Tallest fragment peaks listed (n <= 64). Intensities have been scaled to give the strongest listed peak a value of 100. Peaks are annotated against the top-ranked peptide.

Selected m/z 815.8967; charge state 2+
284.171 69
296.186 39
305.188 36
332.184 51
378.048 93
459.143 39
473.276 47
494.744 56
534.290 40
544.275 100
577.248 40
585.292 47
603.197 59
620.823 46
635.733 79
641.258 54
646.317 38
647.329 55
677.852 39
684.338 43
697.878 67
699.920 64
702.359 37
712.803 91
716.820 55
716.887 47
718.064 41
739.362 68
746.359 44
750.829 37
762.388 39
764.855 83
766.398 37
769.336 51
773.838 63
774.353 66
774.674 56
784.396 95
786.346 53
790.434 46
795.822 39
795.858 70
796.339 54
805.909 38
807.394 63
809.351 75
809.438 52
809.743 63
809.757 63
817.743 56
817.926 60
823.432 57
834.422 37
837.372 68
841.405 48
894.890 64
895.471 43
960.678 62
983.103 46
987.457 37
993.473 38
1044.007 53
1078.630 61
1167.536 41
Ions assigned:
ion	m/z
y6	739.36
b6	646.32
b9 +M[Oxidation]VT	993.47
y10-NH3	1167.54
prec-NH3++	807.39
Possible identities:
1. FGIQ[Deamidated]AQM[Oxidation]VTTDFQK (prob. 15%)
2. FGIQAQ[Deamidated]M[Oxidation]VTTDFQK (prob. 5%)
3. FGIQAQM[Oxidation]VTTDFQK as its M+1 isotope (prob. 5%)
Neutral mass: 1629.779 Da

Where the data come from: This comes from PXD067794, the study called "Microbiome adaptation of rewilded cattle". Sample organism: Bos taurus. Recorded for this sample: material: feces; setting: rewilded free-ranging herd, forest and coastal foraging; extract: microbial cell protein, in-gel tryptic digest. The proteins were cleaved with trypsin. Measurements were performed with timsTOF Pro as the instrument.